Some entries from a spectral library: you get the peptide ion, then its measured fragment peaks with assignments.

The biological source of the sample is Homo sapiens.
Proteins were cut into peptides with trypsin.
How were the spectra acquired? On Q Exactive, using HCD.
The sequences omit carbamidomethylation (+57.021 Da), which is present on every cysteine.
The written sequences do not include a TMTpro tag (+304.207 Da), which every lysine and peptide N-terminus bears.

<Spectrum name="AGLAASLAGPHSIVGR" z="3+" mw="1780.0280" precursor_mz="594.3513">
<m_z>110.072 115.087 120.081 136.076 156.077 158.092 173.129 175.119 177.102 185.165 199.181 201.123 207.124 212.103 213.160 215.114 225.098 230.170 232.141 235.119 274.130 288.203 292.141 305.214 309.201 323.225 325.690 331.209 334.696 344.720 374.217 376.251 379.230 383.222 388.235 411.732 417.247 433.273 444.293 447.252 451.320 518.362 531.325 545.285 546.357 591.324 617.394 619.304 668.384 688.432 747.471 748.350 757.453 765.437 775.463 804.449 822.458 861.432 893.496 974.514 1006.583 1093.610 1164.652 1235.687</m_z>
<ab>44 7 7 9 9 8 12 33 12 29 8 11 12 13 22 8 10 12 13 25 11 11 10 10 19 14 12 14 20 10 9 19 11 10 8 11 7 42 17 11 16 18 65 8 100 7 92 9 29 56 8 13 48 32 55 7 71 14 67 17 12 20 11 12</ab>
<annotation>"immonium H" "" "" "" "" "y1-NH3" "internal-SL-CO" "y1" "" "internal-IV-CO" "" "internal-SL" "internal-PH-CO" "" "internal-IV" "y2-NH3" "internal-HS" "" "y2" "internal-PH" "" "" "internal-GPH" "cleaved tag" "" "" "y6-H2O²⁺" "y3" "y6²⁺" "" "y7-H2O²⁺" "b1" "" "y7²⁺" "" "y8²⁺" "" "b2" "y4" "y9²⁺" "" "a3" "y5" "" "b3" "internal-PHSIVG" "b4" "" "y6" "b5" "a6" "" "b6-H2O" "y7" "b6" "y8-H2O" "y8" "" "y9" "" "y10" "y11" "y12" "y13"</annotation>
</Spectrum>
Conf.: 99%

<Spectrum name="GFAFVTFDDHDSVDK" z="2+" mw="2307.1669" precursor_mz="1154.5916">
<m_z>110.072 120.081 175.119 179.170 230.170 232.176 233.180 253.093 272.059 305.214 331.106 362.236 368.120 376.251 388.288 434.257 444.192 447.258 450.317 451.320 481.310 483.147 509.304 552.347 554.222 566.346 579.341 580.341 588.241 630.214 665.415 669.249 690.357 699.415 726.409 727.410 731.264 752.447 777.387 798.484 826.478 830.332 867.475 899.352 909.514 927.525 1004.532 1032.393 1119.559 1189.620 1234.588 1304.652 1381.653 1395.594 1482.706 1556.734 1581.773 1643.757 1728.821 1857.858 2130.003 2147.034 2150.064 2153.046</m_z>
<ab>26 10 8 8 38 9 28 13 6 41 8 46 11 7 19 6 6 5 8 100 31 7 57 20 9 42 6 76 5 7 11 8 6 37 6 96 13 58 8 12 61 7 29 5 12 22 52 7 18 16 8 29 9 6 18 18 8 6 6 13 7 16 7 8</ab>
<annotation>"immonium H" "immonium F" "" "" "" "" "" "internal-DH" "" "cleaved tag" "" "b1" "internal-DDH" "" "" "" "" "" "" "y1" "a2" "internal-DDHD" "b2" "a3" "" "y2" "" "b3" "" "" "y3" "" "" "a4" "" "b4" "" "y4" "" "a5" "b5" "" "y5" "" "b6-H2O" "b6" "y6" "" "y7" "b8" "y8" "b9" "y9" "" "y10" "b11" "y11" "b12" "" "b14" "" "" "" ""</annotation>
</Spectrum>
Conf.: 99%

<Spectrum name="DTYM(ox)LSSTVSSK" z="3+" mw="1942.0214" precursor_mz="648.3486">
<m_z>110.072 120.081 136.076 171.076 173.128 175.119 201.123 230.170 233.132 233.180 249.052 252.134 258.108 261.127 270.145 305.214 323.225 328.682 334.141 342.679 348.159 360.199 362.136 384.199 388.287 406.262 407.192 416.197 420.241 426.743 431.158 434.257 451.320 484.257 503.279 516.256 519.346 521.289 538.351 547.341 550.315 604.359 604.401 620.393 624.381 625.384 630.378 656.356 666.341 683.349 684.352 724.452 758.415 767.389 825.499 830.384 831.387 845.447 876.511 880.473 912.531 932.480 944.471 1031.502</m_z>
<ab>6 3 23 4 9 6 6 12 3 5 100 3 3 3 5 9 3 5 14 5 2 3 7 3 3 7 4 26 11 4 5 42 22 6 3 7 9 27 22 54 3 12 3 16 3 51 7 9 6 4 70 9 14 12 4 3 46 11 2 3 3 17 5 3</ab>
<annotation>"" "" "immonium Y" "" "" "" "" "" "" "" "" "" "" "" "" "cleaved tag" "" "" "" "" "internal-M(ox)LS" "" "" "" "" "" "" "" "b1" "" "" "" "y1" "" "b2-H2O" "" "" "b2" "y2" "" "" "" "" "" "" "y3" "" "a3" "b3-H2O" "" "b3" "y4" "" "b4-CH4SO" "y5" "" "b4" "" "" "b5-CH4SO" "y6" "" "b5" "b6"</annotation>
</Spectrum>
Conf.: 99%